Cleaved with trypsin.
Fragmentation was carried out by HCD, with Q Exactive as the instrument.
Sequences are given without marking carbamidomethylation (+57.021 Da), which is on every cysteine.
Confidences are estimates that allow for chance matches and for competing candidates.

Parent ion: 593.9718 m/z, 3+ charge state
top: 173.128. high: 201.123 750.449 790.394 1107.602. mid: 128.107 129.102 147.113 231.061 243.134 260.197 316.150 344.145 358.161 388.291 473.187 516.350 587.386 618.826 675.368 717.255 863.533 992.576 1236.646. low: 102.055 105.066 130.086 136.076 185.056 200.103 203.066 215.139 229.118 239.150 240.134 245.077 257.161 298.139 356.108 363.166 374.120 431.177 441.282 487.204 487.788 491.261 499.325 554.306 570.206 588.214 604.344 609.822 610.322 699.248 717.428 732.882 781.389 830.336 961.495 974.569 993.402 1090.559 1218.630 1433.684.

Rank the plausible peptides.
SIDDLEDELYAQKLK
Certainty: 0.99

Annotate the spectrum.
102.06 (imm E), 129.10 (y1-H2O), 130.09 (y1-NH3), 136.08 (imm Y), 147.11 (y1), 173.13 (a2), 200.10 (int. AQ), 201.12 (b2), 203.07 (int. DD-CO), 215.14 (int. LE-CO), 229.12 (int. ID), 231.06 (int. DD), 243.13 (int. LE), 245.08 (int. ED), 257.16 (int. QK), 260.20 (y2), 298.14 (b3-H2O), 316.15 (b3), 344.15 (int. IDD), 356.11 (int. EDE-H2O), 358.16 (int. DLE), 363.17 (int. YAQ), 374.12 (int. EDE), 388.29 (y3), 431.18 (b4), 441.28 (int. AQKL), 473.19 (int. DDLE), 487.20 (int. LEDE), 487.79 (y8-H2O(2+)), 491.26 (int. YAQK), 499.33 (y4-NH3), 516.35 (y4), 554.31 (y9(2+)), 587.39 (y5), 609.82 (y10-H2O(2+)), 610.32 (y10-H2O(2+) isotope), 618.83 (y10(2+)), 675.37 (y11(2+)), 732.88 (y12(2+)), 750.45 (y6), 781.39 (y13-H2O(2+)), 790.39 (y13(2+)), 863.53 (y7), 974.57 (y8-H2O), 992.58 (y8), 1107.60 (y9), 1218.63 (y10-H2O), 1236.65 (y10)

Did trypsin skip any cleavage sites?
1 found, after K13.